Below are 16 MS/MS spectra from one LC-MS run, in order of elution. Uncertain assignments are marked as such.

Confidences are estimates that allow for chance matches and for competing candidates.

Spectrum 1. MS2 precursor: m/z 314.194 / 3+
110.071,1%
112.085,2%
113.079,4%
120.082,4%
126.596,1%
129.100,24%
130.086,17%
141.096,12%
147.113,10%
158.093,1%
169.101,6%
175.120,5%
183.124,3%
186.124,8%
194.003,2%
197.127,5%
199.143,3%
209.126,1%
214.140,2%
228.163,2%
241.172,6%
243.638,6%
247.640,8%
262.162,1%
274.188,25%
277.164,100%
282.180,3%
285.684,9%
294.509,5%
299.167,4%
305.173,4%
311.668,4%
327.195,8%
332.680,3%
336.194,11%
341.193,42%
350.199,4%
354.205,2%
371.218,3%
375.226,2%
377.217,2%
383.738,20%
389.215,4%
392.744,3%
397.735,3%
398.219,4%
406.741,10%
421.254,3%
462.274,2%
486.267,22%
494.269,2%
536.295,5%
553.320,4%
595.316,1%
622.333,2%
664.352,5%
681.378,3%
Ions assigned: 147.113 = y1, 183.124 = b1, 553.320 = b4, 277.164 = b4^2+, 681.378 = b5, 341.193 = b5^2+, 397.735 = b6^2+, 130.086 = y1-NH3, 371.218 = y6-NH3^2+, 536.295 = b4-NH3, 664.352 = b5-NH3, 332.680 = b5-NH3^2+
Candidate sequences:
1. [Delta:H(2)C(2)]-RRVDQLK: likely, 80%

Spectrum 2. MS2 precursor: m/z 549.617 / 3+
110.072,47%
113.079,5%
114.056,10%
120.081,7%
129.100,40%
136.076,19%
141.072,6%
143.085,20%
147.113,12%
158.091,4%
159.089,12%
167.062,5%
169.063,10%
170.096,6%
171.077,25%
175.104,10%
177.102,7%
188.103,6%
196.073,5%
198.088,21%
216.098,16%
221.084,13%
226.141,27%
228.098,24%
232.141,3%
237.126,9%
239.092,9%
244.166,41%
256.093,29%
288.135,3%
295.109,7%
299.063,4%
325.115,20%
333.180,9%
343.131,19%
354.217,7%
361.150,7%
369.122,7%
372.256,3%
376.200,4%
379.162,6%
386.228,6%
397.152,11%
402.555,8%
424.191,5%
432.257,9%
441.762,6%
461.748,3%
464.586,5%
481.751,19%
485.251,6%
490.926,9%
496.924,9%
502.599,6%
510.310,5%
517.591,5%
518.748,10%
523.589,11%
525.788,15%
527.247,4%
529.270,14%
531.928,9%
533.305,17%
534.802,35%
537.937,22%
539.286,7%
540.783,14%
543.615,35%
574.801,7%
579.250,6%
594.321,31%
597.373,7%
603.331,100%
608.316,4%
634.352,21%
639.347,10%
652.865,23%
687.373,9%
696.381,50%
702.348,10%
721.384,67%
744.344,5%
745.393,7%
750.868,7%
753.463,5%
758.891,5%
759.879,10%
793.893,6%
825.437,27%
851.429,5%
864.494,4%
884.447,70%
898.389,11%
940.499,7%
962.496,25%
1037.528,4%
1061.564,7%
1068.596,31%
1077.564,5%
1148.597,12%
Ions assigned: 147.113 = y1, 244.166 = y2, 372.256 = y3, 597.373 = y5, 441.762 = y7^2+, 1068.596 = y8, 534.802 = y8^2+, 603.331 = y9^2+, 652.865 = y10^2+, 696.381 = y11^2+, 464.586 = y11^3+, 256.093 = b2, 579.250 = b5, 702.348 = b11^2+, 750.868 = b12^2+, 594.321 = y9-H2O^2+, 687.373 = y11-H2O^2+, 325.115 = b3-H2O, 114.056 = a1, 228.098 = a2, 543.615 = precursor-H2O^3+, 110.072 = imm. H, 159.089 = imm. W
Candidate sequences:
1. [Delta:H(2)C(2)]-DNSVHWERPQKPK: probable, 85%

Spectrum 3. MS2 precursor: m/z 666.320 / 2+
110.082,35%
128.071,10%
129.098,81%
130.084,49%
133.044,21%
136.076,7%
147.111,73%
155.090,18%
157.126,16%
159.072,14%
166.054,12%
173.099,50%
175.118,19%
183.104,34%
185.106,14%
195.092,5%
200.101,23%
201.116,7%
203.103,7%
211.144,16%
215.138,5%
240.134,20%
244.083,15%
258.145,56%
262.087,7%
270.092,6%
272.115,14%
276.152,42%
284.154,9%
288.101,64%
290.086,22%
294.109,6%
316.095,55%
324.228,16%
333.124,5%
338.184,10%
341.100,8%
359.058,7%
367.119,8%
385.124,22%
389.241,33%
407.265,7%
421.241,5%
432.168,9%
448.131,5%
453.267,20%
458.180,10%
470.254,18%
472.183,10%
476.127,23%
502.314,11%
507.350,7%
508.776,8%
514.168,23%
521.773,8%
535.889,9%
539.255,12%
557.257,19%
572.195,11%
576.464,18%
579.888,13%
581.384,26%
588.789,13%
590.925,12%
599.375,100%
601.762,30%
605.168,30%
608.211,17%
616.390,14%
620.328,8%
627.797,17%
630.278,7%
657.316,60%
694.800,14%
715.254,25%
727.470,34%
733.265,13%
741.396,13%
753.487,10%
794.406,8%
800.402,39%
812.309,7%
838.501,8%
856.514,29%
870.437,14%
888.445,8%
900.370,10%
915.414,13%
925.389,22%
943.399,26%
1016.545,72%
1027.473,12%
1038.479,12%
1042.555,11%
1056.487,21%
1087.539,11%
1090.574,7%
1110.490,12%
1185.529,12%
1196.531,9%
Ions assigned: 147.111 = y1, 276.152 = y2, 389.241 = y3, 502.314 = y4, 599.375 = y5, 727.470 = y6, 856.514 = y7, 1016.545 = y8, 508.776 = y8^2+, 588.789 = y9^2+, 316.095 = b2, 476.127 = b3, 605.168 = b4, 733.265 = b5, 943.399 = b7, 1056.487 = b8, 1185.529 = b9, 130.084 = y1-NH3, 258.145 = y2-H2O, 838.501 = y7-H2O, 715.254 = b5-H2O, 812.309 = b6-H2O, 925.389 = b7-H2O, 1038.479 = b8-H2O, 128.071 = a1, 288.101 = a2, 448.131 = a3, 657.316 = precursor-H2O^2+, 211.144 = internal PL, 324.228 = internal PLL, 453.267 = internal PLLE, 133.044 = imm. C(cam)
Candidate sequences:
1. [Delta:H(2)C(2)]-EC[Carbamidomethyl]C[Carbamidomethyl]EKPLLEK: probable, 90%

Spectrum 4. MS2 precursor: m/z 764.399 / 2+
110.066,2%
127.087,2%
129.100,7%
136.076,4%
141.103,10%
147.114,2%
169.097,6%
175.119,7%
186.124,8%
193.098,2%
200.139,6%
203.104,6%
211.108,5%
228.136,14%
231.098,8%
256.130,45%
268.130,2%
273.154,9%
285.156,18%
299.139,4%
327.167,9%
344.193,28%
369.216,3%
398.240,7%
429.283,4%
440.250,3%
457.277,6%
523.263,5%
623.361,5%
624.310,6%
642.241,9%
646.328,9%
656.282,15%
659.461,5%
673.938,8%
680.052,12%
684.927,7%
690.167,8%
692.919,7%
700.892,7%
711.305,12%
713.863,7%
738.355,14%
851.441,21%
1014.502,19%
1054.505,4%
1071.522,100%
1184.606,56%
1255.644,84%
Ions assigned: 175.119 = y1, 523.263 = y4, 624.310 = y5, 738.355 = y6, 851.441 = y7, 1014.502 = y8, 1071.522 = y9, 1184.606 = y10, 1255.644 = y11, 273.154 = b2, 344.193 = b3, 457.277 = b4, 1054.505 = y9-NH3, 256.130 = b2-NH3, 327.167 = b3-NH3, 440.250 = b4-NH3, 429.283 = a4, 200.139 = internal LN-CO, 228.136 = internal LN, 136.076 = imm. Y
Candidate sequences:
1. SK[Carbamidomethyl]AIGYLNTGYQR: possible, 45%
2. [Carbamidomethyl]-SKAIGYLNTGYQR: unlikely, 30%
The site of the modification is ambiguous.

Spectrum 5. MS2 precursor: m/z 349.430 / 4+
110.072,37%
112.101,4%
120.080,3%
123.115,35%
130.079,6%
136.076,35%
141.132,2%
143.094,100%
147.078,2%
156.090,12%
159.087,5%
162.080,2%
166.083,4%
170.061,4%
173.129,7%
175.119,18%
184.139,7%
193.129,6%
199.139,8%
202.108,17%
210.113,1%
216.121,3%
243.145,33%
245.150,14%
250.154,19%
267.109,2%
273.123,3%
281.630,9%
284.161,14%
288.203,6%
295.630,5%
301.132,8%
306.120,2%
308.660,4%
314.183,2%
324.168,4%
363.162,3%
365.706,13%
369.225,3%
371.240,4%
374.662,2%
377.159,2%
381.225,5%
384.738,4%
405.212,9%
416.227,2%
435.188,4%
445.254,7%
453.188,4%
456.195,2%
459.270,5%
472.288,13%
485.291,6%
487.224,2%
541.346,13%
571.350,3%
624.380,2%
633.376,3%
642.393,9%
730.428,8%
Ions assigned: 175.119 = y1, 288.203 = y2, 371.240 = y3, 541.346 = y5, 642.393 = y6, 301.132 = b2, 377.159 = b5^2+, 456.195 = b7^2+, 624.380 = y6-H2O, 381.225 = y7-H2O^2+, 453.188 = internal HWE, 110.072 = imm. H, 136.076 = imm. Y
Candidate sequences:
1. YHWEHTGLT[Dehydrated]LR: probable, 90%

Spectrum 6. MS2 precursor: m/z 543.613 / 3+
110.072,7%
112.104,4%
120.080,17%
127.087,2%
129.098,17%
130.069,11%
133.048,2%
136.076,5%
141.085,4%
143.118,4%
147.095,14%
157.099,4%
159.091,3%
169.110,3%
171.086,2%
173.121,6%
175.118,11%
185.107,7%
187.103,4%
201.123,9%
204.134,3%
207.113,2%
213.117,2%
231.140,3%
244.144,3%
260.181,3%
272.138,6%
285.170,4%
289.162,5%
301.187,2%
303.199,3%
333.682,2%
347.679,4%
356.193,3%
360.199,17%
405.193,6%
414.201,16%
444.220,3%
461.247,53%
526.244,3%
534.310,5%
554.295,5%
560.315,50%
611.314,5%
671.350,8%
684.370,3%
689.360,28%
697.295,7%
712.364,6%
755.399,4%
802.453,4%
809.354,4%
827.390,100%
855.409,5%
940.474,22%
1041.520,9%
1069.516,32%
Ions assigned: 175.118 = y1, 289.162 = y2, 360.199 = y3, 461.247 = y4, 560.315 = y5, 689.360 = y6, 554.295 = b4, 611.314 = b5, 712.364 = b6, 827.390 = b7, 414.201 = b7^2+, 940.474 = b8, 1069.516 = b9, 272.138 = y2-NH3, 444.220 = y4-NH3, 671.350 = y6-H2O, 347.679 = b6-H2O^2+, 405.193 = b7-H2O^2+, 684.370 = a6, 1041.520 = a9, 201.123 = internal VT
Candidate sequences:
1. [Delta:H(2)C(2)]-IREEGTDLEVTANR: likely, 80%

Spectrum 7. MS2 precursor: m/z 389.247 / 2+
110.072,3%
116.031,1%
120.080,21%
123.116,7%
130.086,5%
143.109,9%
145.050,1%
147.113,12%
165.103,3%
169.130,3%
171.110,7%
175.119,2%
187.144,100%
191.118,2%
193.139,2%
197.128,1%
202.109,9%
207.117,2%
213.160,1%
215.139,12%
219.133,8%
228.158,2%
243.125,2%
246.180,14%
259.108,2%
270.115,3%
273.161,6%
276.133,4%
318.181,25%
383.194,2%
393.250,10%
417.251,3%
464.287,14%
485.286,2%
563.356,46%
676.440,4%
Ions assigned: 147.113 = y1, 246.180 = y2, 393.250 = y3, 464.287 = y4, 563.356 = y5, 676.440 = y6, 215.139 = b2, 130.086 = y1-NH3, 197.128 = b2-H2O, 187.144 = a2, 213.160 = internal IV, 318.181 = internal VAF, 417.251 = internal VAFV, 120.080 = imm. F
Candidate sequences:
1. TIVAFVK: confident, 99%

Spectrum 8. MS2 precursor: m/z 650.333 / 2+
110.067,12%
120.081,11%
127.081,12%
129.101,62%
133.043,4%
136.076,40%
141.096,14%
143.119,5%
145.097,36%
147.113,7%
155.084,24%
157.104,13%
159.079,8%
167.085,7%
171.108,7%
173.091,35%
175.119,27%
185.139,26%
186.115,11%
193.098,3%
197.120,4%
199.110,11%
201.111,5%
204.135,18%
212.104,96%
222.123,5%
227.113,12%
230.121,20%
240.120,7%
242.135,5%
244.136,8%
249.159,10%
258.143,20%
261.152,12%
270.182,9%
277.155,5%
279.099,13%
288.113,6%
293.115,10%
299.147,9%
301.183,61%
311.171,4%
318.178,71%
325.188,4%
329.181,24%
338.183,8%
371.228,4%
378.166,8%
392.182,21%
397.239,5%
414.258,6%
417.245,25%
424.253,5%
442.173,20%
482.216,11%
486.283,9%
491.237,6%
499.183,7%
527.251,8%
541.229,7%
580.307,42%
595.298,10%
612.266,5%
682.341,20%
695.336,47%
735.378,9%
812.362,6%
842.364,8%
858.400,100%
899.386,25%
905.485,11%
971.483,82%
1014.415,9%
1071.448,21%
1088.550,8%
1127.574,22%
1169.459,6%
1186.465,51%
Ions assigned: -
Candidate sequences: no confident match

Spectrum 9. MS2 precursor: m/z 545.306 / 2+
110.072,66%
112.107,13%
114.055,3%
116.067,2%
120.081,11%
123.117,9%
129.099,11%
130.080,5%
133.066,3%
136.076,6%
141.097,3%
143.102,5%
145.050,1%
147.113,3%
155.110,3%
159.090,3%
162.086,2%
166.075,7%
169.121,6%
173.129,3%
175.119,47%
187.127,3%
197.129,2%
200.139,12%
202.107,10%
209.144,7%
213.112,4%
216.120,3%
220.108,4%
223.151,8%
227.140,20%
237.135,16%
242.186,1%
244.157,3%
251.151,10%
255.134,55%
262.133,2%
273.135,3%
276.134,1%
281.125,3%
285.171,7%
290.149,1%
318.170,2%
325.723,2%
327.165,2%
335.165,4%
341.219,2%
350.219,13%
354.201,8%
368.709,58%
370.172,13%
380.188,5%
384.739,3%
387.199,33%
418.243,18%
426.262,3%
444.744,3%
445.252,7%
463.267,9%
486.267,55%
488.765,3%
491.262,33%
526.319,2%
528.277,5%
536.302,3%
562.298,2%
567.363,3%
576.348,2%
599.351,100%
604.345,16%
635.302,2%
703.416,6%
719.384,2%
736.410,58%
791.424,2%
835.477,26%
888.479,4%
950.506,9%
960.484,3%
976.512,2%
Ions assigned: 175.119 = y1, 290.149 = y2, 387.199 = y3, 486.267 = y4, 599.351 = y5, 736.410 = y6, 368.709 = y6^2+, 835.477 = y7, 418.243 = y7^2+, 950.506 = y8, 255.134 = b2, 354.201 = b3, 491.262 = b4, 604.345 = b5, 703.416 = b6, 370.172 = y3-NH3, 719.384 = y6-NH3, 227.140 = a2, 463.267 = a4, 576.348 = a5, 536.302 = precursor-H2O^2+, 197.129 = internal VP, 237.135 = internal VH, 251.151 = internal HL, 350.219 = internal VHL, 110.072 = imm. H
Candidate sequences:
1. [Delta:H(2)C(2)]-IDVHLVPDR: probable, 85%

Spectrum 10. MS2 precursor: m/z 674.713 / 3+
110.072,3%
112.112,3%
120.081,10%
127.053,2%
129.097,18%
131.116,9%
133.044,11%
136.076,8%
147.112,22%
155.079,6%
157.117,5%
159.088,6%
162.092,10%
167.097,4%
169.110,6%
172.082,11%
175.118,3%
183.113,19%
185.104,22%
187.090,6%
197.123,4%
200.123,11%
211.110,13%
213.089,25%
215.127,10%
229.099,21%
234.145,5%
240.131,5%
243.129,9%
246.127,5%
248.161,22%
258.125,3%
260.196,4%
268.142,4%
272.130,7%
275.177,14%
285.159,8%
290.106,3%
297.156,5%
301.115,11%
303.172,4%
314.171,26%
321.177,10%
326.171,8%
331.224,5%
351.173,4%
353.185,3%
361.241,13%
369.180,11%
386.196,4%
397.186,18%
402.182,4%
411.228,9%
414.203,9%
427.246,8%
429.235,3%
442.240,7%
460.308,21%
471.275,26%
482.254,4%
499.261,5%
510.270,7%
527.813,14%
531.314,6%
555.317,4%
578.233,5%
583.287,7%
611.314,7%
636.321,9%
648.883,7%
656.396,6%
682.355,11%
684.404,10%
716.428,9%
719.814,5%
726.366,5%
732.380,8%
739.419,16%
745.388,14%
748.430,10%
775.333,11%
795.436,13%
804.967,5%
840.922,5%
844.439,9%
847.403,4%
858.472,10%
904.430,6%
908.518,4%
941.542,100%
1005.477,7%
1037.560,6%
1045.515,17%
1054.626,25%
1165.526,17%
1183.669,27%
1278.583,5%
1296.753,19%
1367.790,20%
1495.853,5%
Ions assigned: 147.112 = y1, 260.196 = y2, 531.314 = y5, 716.428 = y6, 941.542 = y8, 471.275 = y8^2+, 1054.626 = y9, 527.813 = y9^2+, 1183.669 = y10, 1296.753 = y11, 648.883 = y11^2+, 1367.790 = y12, 684.404 = y12^2+, 1495.853 = y13, 748.430 = y13^2+, 804.967 = y14^2+, 285.159 = b3, 414.203 = b4, 726.366 = b7, 739.419 = y13-H2O^2+, 211.110 = b2-NH3, 301.115 = internal NGE, 314.171 = internal ALE, 611.314 = internal PQK[Carbamidomethyl]AE, 682.355 = internal PQK[Carbamidomethyl]AEA
Candidate sequences:
1. LNGEIQALELPQK[Carbamidomethyl]AEALK: probable, 90%

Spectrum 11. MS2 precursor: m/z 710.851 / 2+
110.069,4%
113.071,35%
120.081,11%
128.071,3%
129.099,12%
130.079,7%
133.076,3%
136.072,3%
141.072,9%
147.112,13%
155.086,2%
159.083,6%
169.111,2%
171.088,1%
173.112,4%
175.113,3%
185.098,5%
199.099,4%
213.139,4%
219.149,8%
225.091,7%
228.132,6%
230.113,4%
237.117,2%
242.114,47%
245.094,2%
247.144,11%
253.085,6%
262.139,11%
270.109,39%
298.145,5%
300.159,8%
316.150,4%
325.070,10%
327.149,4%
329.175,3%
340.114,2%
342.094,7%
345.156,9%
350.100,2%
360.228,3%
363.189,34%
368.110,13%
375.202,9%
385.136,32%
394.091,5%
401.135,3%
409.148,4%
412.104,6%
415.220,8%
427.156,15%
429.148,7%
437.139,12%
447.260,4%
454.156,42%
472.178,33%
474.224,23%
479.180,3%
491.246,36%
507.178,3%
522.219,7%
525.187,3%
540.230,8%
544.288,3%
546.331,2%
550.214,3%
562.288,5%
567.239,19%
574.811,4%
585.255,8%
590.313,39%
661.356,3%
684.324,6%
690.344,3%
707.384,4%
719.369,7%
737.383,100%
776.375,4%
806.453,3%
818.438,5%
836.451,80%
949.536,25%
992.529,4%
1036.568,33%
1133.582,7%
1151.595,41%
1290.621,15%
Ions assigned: 147.112 = y1, 262.139 = y2, 363.189 = y3, 491.246 = y4, 590.313 = y5, 737.383 = y6, 836.451 = y7, 949.536 = y8, 1036.568 = y9, 1151.595 = y10, 270.109 = b2, 385.136 = b3, 585.255 = b5, 684.324 = b6, 474.224 = y4-NH3, 719.369 = y6-H2O, 818.438 = y7-H2O, 1133.582 = y10-H2O, 253.085 = b2-NH3, 368.110 = b3-NH3, 454.156 = b4-H2O, 567.239 = b5-H2O, 113.071 = a1, 242.114 = a2, 219.149 = internal VF-CO, 228.132 = internal VQ, 230.113 = internal QT, 247.144 = internal VF, 316.150 = internal DSL, 360.228 = internal LVF, 375.202 = internal FVQ, 415.220 = internal DSLV, 447.260 = internal SLVF, 120.081 = imm. F
Candidate sequences:
1. [Delta:H(2)C(2)]-NEDSLVFVQTDK: likely, 80%

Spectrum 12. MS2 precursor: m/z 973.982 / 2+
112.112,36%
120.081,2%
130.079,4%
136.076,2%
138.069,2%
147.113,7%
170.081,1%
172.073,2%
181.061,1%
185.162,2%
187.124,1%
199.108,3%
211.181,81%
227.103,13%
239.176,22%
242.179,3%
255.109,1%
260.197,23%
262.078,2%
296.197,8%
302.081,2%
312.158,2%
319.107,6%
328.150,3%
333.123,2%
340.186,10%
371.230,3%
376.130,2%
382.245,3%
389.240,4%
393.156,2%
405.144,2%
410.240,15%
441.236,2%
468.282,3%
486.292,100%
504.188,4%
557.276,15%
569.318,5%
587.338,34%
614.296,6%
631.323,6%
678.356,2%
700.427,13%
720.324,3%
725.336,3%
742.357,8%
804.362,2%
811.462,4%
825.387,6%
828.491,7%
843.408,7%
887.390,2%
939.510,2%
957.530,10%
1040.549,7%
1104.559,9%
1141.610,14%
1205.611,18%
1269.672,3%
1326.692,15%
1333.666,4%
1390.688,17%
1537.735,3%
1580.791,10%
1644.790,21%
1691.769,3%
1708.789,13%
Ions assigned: 147.113 = y1, 260.197 = y2, 389.240 = y3, 486.292 = y4, 587.338 = y5, 700.427 = y6, 828.491 = y7, 957.530 = y8, 1104.559 = y9, 1205.611 = y10, 1333.666 = y11, 1390.688 = y12, 557.276 = b5, 614.296 = b6, 742.357 = b7, 843.408 = b8, 371.230 = y3-H2O, 468.282 = y4-H2O, 811.462 = y7-NH3, 939.510 = y8-H2O, 1141.610 = y10-CH4SO, 1269.672 = y11-CH4SO, 1326.692 = y12-CH4SO, 725.336 = b7-NH3, 825.387 = b8-H2O, 172.073 = internal GN, 199.108 = internal TP, 227.103 = internal PE, 328.150 = internal TPE, 340.186 = internal PEL, 405.144 = internal M[Oxidation]EQ, 441.236 = internal LTPE
Candidate sequences:
1. [Acetyl]-VIGNMGQTM[Oxidation]EQLTPELK: probable, 90%

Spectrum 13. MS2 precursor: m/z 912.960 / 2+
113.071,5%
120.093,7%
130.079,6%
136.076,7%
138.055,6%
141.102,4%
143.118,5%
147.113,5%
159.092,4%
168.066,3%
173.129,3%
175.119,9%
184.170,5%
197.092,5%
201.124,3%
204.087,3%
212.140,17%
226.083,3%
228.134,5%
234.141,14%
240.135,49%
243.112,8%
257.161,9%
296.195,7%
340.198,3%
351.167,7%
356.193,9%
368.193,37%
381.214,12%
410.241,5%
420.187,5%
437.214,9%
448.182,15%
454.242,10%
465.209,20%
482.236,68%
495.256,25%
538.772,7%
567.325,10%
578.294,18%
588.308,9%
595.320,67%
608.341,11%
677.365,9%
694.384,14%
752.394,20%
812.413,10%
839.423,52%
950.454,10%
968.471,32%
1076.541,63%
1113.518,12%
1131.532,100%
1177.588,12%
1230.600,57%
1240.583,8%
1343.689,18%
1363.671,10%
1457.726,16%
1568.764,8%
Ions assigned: 147.113 = y1, 381.214 = y3, 495.256 = y4, 608.341 = y5, 752.394 = y7, 839.423 = y8, 968.471 = y9, 1131.532 = y10, 1230.600 = y11, 1343.689 = y12, 1457.726 = y13, 240.135 = b2, 368.193 = b3, 482.236 = b4, 595.320 = b5, 694.384 = b6, 950.454 = y9-H2O, 1568.764 = y14-NH3, 351.167 = b3-NH3, 465.209 = b4-NH3, 578.294 = b5-NH3, 677.365 = b6-NH3, 1113.518 = b10-NH3, 212.140 = a2, 340.198 = a3, 454.242 = a4, 567.325 = a5, 173.129 = internal SL-CO, 201.124 = internal SL, 228.134 = internal NL, 356.193 = internal QNL, 136.076 = imm. Y
Candidate sequences:
1. [Delta:H(2)C(2)]-VNQNLVYESGSLNFSK: likely, 80%

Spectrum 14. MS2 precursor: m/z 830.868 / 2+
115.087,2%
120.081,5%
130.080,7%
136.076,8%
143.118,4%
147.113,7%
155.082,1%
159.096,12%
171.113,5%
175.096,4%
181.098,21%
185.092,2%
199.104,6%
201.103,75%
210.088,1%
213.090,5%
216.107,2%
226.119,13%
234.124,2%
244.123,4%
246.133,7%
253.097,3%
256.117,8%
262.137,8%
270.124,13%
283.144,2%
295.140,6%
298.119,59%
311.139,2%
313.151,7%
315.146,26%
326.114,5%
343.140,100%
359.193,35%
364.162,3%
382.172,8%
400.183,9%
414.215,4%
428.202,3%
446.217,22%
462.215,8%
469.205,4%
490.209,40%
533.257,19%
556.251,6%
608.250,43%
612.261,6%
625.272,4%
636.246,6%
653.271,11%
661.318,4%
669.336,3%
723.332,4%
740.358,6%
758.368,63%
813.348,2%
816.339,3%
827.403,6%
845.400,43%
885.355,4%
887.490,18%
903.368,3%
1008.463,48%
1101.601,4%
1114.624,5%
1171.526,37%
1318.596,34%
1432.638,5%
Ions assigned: 147.113 = y1, 262.137 = y2, 359.193 = y3, 533.257 = y5, 661.318 = y6, 758.368 = y7, 845.400 = y8, 1008.463 = y9, 1171.526 = y10, 1318.596 = y11, 1432.638 = y12, 343.140 = b2, 490.209 = b3, 653.271 = b4, 816.339 = b5, 903.368 = b6, 740.358 = y7-H2O, 326.114 = b2-NH3, 636.246 = b4-NH3, 885.355 = b6-H2O, 201.103 = a1, 315.146 = a2, 462.215 = a3, 625.272 = a4, 185.092 = internal SP, 226.119 = internal PQ, 283.144 = internal FY-CO, 295.140 = internal SPQ-H2O, 311.139 = internal FY, 313.151 = internal SPQ, 400.183 = internal SPQS, 612.261 = internal PQSSPD, 120.081 = imm. F, 136.076 = imm. Y
Candidate sequences:
1. [Acetyl]-WNFYYSPQSSPDK: probable, 90%

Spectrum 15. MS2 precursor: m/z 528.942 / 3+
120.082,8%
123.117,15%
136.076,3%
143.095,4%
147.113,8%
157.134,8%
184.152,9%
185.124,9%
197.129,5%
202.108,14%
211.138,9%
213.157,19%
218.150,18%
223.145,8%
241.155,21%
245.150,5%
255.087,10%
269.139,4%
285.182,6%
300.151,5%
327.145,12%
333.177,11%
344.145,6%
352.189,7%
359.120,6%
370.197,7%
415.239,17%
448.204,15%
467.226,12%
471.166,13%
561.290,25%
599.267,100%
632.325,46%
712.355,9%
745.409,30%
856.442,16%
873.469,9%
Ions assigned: 147.113 = y1, 218.150 = y2, 333.177 = y3, 448.204 = y4, 561.290 = y5, 632.325 = y6, 745.409 = y7, 873.469 = y8, 241.155 = b2, 370.197 = b3, 599.267 = b5, 712.355 = b6, 856.442 = y8-NH3, 223.145 = b2-H2O, 352.189 = b3-H2O, 213.157 = a2, 344.145 = internal LDD, 359.120 = internal END
Candidate sequences:
1. [Delta:H(2)C(2)]-ITENDIQIALDDAK: probable, 90%

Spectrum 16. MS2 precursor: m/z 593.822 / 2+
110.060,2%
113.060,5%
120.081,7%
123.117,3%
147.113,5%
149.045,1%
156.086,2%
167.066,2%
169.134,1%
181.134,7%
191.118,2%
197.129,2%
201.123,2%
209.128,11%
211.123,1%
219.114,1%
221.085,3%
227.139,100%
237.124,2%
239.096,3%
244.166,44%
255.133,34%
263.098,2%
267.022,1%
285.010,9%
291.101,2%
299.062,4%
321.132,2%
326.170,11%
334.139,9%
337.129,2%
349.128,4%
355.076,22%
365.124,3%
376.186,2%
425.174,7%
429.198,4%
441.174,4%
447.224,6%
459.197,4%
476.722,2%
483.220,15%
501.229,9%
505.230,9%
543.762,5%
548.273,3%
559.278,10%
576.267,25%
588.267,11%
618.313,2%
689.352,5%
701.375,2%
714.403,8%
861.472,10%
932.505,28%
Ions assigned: 147.113 = y1, 244.166 = y2, 714.403 = y6, 861.472 = y7, 932.505 = y8, 255.133 = b2, 326.170 = b3, 588.267 = b5, 237.124 = b2-H2O, 227.139 = a2, 191.118 = internal AF-CO, 219.114 = internal AF, 334.139 = internal AFD, 376.186 = internal FDL, 447.224 = internal AFDL, 505.230 = internal FDLE, 120.081 = imm. F
Candidate sequences:
1. [Delta:H(2)C(2)]-EVAFDLEIPK: probable, 90%

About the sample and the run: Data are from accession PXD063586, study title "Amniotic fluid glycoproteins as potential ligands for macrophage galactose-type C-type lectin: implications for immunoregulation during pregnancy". The sample derives from Homo sapiens. Sample details: material: amniotic fluid. Protease used: trypsin. Instrument of acquisition: Orbitrap Exploris 480.